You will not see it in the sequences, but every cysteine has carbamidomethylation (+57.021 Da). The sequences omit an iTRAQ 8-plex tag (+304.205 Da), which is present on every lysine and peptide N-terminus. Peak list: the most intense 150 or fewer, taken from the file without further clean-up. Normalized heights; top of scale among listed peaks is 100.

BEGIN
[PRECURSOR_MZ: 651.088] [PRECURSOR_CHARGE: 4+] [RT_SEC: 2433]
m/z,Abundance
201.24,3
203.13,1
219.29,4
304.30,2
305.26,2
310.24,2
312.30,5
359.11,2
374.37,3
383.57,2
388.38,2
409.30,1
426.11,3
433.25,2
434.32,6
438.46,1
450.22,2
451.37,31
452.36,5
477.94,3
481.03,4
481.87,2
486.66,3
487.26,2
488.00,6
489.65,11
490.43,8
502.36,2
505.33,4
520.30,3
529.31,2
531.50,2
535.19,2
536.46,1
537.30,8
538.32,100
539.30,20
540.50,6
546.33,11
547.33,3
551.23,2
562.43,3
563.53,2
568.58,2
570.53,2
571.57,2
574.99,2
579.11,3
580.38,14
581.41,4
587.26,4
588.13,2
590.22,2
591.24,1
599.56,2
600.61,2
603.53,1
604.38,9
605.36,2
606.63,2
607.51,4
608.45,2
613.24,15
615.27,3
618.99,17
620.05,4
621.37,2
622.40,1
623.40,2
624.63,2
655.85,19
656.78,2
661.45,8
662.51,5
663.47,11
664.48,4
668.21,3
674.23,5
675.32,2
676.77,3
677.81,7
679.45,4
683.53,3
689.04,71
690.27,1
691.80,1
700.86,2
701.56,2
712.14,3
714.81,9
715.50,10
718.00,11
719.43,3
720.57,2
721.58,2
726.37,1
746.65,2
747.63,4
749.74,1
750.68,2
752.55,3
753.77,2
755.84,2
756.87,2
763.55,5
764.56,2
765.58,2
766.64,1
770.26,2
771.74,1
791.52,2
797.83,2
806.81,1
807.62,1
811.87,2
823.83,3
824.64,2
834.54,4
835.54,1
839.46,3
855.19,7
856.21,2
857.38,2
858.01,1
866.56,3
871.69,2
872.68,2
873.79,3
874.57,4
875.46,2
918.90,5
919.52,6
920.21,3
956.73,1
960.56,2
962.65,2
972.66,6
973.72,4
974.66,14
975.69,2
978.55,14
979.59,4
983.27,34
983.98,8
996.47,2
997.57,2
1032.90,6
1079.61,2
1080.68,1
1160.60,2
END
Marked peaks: y1 at 451.37; y2 at 538.32; y4 at 765.58; y9²⁺ at 655.85; b2 at 505.33; b3 at 604.38; b4 at 719.43; b5 at 834.54; b7²⁺ at 546.33; b10²⁺ at 714.81; b15²⁺ at 983.27; y1 M+1 at 452.36; y2 M+1 at 539.30; b3 M+1 at 605.36; b4 M+1 at 720.57; b5 M+1 at 835.54
Proposed peptides:
* EAVDDQESLHPS(-h2o)NQQVSK (0.85)
* another sequence or form (0.15)
PTMs: dehydration on S12
Molecular formula: C96[13C]14H177N31[15N]2O39
Calculated mass: 2600.3292 Da
Backbone bonds with an ion: 11 of 17
Protein match: Secretogranin-1 (Chgb, O35314)
Observed mass: 2600.323 Da

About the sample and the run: The biological material was derived from Rattus rattus. The sample: material: INS-1E insulinoma cells; strain: INS-1E. Protein digestion was performed with trypsin. Mass spectrometer LTQ Orbitrap Velos, fragmentation CID. Fragment m/z values are accurate only to about 0.5.